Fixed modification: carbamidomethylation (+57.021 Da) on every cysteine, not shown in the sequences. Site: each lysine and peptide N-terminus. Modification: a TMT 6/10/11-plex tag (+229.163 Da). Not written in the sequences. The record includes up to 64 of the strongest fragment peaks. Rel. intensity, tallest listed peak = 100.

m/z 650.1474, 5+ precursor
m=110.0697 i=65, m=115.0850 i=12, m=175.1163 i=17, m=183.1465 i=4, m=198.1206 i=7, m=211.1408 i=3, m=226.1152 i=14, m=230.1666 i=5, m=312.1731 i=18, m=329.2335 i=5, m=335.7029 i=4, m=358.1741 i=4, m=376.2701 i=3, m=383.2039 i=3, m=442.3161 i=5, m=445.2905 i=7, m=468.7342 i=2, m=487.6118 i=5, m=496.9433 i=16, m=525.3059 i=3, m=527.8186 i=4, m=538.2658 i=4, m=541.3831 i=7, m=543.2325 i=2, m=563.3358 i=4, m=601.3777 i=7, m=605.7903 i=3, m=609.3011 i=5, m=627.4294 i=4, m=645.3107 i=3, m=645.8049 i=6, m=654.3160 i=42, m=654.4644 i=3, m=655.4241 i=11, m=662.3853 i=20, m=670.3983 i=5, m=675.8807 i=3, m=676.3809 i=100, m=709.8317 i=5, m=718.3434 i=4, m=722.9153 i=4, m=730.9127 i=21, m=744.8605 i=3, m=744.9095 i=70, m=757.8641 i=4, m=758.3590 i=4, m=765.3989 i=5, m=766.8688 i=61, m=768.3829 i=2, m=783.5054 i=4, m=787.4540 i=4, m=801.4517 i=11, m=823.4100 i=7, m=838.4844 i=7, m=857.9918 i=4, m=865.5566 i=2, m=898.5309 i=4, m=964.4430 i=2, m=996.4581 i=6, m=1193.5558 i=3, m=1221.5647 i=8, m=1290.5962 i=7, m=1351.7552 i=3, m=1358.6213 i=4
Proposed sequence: VLVLEDRAPEHIIPQPTQTDRAPEHR
Estimated probability: 99%
Formula: C139[13C]4H233N42[15N]O43
Intensity explained: 78%
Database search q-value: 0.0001
Species: Mus musculus
Order taken from the database: P9-E10, T17-D20, P23-E24
Labelled peaks: 110.0697 imm(H), 175.1163 y1, 183.1465 int IP-CO, 198.1206 int PQ-CO, 211.1408 int IP, 226.1152 int PQ, 230.1666 whole tag, 312.1731 y2, 329.2335 b1, 383.2039 y6^2, 442.3161 b2, 496.9433 b11^3, 527.8186 b7^2, 538.2658 y4, 541.3831 b3, 543.2325 int PTQTD, 563.3358 b8^2, 605.7903 y10^2, 609.3011 y5, 645.3107 y11-H2O^2, 645.8049 y11-NH3^2, 654.3160 y11^2, 654.4644 b4, 676.3809 b10^2, 709.8317 y12-NH3^2, 718.3434 y12^2, 744.9095 b11^2, 757.8641 y13-H2O^2, 758.3590 y13-NH3^2, 765.3989 y6, 766.8688 y13^2, 783.5054 b5, 801.4517 b12^2, 823.4100 y14^2, 857.9918 b13^2, 898.5309 b6, 964.4430 y8-NH3, 1193.5558 y10-NH3, 1290.5962 y11-NH3, 1351.7552 b10

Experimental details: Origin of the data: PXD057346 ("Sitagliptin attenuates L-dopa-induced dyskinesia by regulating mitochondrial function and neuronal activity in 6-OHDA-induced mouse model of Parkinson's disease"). Organism: Mus musculus. Cleaved with trypsin. The instrument was Orbitrap Exploris 240, and the fragmentation method was HCD.